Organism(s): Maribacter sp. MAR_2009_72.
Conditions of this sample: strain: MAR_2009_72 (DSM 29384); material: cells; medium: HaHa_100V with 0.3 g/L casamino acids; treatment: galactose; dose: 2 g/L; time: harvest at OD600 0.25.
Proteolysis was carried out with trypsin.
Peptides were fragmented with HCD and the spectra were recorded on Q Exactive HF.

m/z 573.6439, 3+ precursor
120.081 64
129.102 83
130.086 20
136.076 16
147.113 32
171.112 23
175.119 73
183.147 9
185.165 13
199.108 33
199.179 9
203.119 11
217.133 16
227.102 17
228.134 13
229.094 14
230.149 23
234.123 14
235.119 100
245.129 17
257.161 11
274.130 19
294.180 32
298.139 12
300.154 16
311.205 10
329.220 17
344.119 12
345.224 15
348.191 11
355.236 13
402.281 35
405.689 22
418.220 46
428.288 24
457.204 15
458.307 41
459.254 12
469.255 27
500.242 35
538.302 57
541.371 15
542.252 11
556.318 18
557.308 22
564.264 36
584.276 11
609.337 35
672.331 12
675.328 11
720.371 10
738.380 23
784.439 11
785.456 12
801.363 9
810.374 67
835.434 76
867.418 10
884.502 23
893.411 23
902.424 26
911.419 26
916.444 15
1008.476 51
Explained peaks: imm F (120.08); y1-H2O (129.10); y1-NH3 (130.09); y1 (147.11); b2 (230.15); y2 (294.18); internal PEA (298.14); b3-H2O (311.21); b3 (329.22); internal NND (344.12); y7^2+ (418.22); b4 (428.29); internal INND (457.20); y4 (538.30); b5 (541.37); y5 (609.34); y6-H2O (720.37); y6 (738.38); y7 (835.43)
Plausible peptides:
1. TKVVINNDPEAPFFK	high
Intensity explained: 37%
Cleavages seen: 10 of 14
Neutral mass: 1717.910 Da
Order taken from the database: T1-K2, N6-D8, P12-F13
Looks chimeric with: HPTPEDFFR [z=2] - y1 (175.12); b2 (235.12); y3 (469.26); y6 (810.37); y7 (911.42); y8 (1008.48)